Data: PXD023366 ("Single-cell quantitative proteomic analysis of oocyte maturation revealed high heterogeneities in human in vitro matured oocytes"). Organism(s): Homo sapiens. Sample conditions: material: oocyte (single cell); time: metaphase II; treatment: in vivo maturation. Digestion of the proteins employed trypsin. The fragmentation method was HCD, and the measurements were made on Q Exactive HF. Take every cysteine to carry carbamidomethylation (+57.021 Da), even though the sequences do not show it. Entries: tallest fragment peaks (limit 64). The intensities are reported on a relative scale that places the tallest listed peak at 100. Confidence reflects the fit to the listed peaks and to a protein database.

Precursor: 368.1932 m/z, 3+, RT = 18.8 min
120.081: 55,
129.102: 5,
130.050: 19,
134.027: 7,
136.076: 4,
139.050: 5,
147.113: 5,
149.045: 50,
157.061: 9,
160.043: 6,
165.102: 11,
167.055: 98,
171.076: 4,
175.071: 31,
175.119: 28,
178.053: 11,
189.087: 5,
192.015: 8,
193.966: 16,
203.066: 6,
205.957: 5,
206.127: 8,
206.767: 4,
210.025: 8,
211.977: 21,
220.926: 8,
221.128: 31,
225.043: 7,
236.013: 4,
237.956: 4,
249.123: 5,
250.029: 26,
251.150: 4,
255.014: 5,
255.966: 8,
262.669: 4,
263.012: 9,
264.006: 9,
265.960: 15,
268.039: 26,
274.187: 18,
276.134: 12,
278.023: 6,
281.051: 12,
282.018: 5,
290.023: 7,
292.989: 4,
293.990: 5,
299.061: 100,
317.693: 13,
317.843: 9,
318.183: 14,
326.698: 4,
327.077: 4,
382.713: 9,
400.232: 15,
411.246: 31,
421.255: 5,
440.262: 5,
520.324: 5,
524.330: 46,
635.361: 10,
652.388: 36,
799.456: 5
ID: DSTFQLHVR 0.99
Molecular formula: C48H75N15O15
Theoretical neutral mass: 1101.5567 Da
Backbone bonds with an ion: 7 of 8
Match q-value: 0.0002
Protein match: Zona pellucida sperm-binding protein 1 (ZP1, P60852)
Residues: 367-375
Species: Homo sapiens
Fragment assignments: 120.081 (F immonium), 524.330 (y4), 652.388 (y5), 175.071 (a2), 411.246 (y3), 175.119 (y1), 274.187 (y2), 400.232 (y6^2+), 318.183 (y5-17^2+), 635.361 (y5-17), 206.127 (y3^2+), 203.066 (b2), 799.456 (y6), 326.698 (y5^2+), 262.669 (y4^2+)